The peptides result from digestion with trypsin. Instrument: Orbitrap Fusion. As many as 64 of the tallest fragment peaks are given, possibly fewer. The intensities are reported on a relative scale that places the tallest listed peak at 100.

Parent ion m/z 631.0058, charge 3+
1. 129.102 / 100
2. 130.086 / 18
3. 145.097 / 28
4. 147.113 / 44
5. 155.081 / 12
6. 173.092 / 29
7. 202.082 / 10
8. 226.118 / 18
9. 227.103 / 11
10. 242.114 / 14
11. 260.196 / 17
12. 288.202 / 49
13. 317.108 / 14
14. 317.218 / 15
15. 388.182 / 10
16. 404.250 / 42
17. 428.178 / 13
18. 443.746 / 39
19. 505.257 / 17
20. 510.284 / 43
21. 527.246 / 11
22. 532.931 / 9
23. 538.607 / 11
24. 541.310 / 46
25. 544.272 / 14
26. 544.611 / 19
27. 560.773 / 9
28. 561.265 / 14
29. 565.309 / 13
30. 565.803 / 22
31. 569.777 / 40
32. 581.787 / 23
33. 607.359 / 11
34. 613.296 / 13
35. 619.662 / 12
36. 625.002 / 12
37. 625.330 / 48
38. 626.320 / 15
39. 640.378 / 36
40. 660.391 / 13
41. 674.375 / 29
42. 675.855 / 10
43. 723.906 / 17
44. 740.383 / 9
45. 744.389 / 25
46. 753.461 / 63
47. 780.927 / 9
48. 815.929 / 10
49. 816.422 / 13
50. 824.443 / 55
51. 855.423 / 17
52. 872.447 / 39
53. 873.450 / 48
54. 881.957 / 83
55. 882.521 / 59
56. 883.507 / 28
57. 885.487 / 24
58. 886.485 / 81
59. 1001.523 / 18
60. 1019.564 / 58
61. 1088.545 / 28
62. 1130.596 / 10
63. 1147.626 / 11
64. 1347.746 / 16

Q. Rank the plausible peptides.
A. KDSNVSIQHEIVHSGLK - 99%

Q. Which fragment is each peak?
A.
y1-H2O: 129.102
y1-NH3: 130.086
y1: 147.113
int(SN): 202.082
b2-H2O: 226.118
b2-NH3: 227.103
y2: 260.196
int(DSN): 317.108
y3: 317.218
int(SNVS): 388.182
y4: 404.250
b4-NH3: 428.178
b9^2+: 505.257
y9^2+: 510.284
b5-NH3: 527.246
y5: 541.310
b5: 544.272
b10-H2O^2+: 560.773
b10-NH3^2+: 561.265
y10-H2O^2+: 565.309
y10-NH3^2+: 565.803
b10^2+: 569.777
b6-H2O: 613.296
precursor-H2O^3+: 625.002
precursor-NH3^3+: 625.330
b11^2+: 626.320
y6: 640.378
y12^2+: 674.375
b12^2+: 675.855
y13^2+: 723.906
b7: 744.389
y7: 753.461
y14^2+: 780.927
y15-NH3^2+: 815.929
y15^2+: 824.443
b8-NH3: 855.423
b8: 872.447
y16-NH3^2+: 873.450
y16^2+: 881.957
y9: 1019.564
y10-NH3: 1130.596
y10: 1147.626
y12: 1347.746